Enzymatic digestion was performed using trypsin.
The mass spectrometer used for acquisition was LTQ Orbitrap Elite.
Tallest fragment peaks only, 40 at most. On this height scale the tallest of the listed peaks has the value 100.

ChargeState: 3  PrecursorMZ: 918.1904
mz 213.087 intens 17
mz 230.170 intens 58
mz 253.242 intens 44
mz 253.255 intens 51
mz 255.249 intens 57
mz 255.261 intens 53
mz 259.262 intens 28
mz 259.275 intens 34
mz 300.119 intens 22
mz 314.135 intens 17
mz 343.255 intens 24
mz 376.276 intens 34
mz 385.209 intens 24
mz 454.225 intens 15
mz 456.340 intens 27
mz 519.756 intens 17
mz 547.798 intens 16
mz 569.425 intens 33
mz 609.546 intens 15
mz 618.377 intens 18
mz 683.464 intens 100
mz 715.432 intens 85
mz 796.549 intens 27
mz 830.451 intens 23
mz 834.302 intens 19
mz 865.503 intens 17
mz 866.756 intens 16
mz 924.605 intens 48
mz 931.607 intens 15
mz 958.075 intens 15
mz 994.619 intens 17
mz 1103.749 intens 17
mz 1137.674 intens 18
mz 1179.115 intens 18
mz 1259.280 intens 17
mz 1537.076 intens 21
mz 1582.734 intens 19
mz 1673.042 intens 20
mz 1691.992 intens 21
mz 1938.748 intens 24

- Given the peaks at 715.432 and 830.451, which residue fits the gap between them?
  Spacing 115.019 -> aspartate (D), residue mass 115.027.

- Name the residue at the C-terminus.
  Lysine, K.

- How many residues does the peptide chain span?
  21 amino acid residues.

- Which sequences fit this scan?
  [TMT6plex]-LLLNIQSVSPDTVEIADPQNK[TMT6plex] (0.99)

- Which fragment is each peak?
    376.276 y1
  618.377 y3
  715.432 y4
  830.451 y5
  343.255 b1
  456.340 b2
  569.425 b3
  683.464 b4
  796.549 b5
  924.605 b6
  994.619 b7-NH3
  300.119 internal-SPD
  314.135 internal-PDT
  230.170 whole tag

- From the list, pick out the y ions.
  y1, y3, y4 and y5.

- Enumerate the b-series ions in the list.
  b1, b2, b3, b4, b5 and b6.

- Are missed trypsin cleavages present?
  The peptide contains none.

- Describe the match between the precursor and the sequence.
  Compared with the calculated m/z (918.1881), the error amounts to +2.5 ppm.